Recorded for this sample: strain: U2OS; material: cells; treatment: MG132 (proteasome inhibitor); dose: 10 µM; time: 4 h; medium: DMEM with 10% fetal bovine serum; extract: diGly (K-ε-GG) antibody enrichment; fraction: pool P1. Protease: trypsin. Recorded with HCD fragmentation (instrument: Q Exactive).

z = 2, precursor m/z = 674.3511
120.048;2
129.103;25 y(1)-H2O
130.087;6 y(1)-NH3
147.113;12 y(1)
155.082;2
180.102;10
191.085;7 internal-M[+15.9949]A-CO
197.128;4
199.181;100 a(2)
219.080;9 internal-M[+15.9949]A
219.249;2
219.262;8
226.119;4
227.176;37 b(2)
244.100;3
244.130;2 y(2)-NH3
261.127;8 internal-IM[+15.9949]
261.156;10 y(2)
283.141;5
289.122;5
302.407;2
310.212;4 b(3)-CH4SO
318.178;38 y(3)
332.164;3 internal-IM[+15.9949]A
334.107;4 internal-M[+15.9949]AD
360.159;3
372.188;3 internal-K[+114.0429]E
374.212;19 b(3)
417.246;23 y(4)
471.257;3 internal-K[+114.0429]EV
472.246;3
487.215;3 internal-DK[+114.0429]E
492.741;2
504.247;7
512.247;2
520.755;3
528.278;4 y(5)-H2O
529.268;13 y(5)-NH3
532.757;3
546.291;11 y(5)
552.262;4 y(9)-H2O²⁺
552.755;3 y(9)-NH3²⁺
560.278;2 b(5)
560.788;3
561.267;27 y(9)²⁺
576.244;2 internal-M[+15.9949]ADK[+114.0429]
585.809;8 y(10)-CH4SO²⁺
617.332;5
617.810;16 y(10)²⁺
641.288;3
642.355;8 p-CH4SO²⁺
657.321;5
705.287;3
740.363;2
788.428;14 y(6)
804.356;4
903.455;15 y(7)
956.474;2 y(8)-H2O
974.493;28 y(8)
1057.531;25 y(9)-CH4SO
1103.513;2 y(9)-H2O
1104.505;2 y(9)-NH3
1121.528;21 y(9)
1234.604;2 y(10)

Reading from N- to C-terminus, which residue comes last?
K, that is, lysine.

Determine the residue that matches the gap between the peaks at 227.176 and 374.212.
The match is methionine (M) with oxidation: gap 147.036, residue mass 147.035.

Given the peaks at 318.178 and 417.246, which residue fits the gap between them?
It works out to 99.068, which fits valine (V) (residue mass 99.068).

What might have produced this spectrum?
* IIM[+15.9949]ADK[+114.0429]EVGNK, probability 99%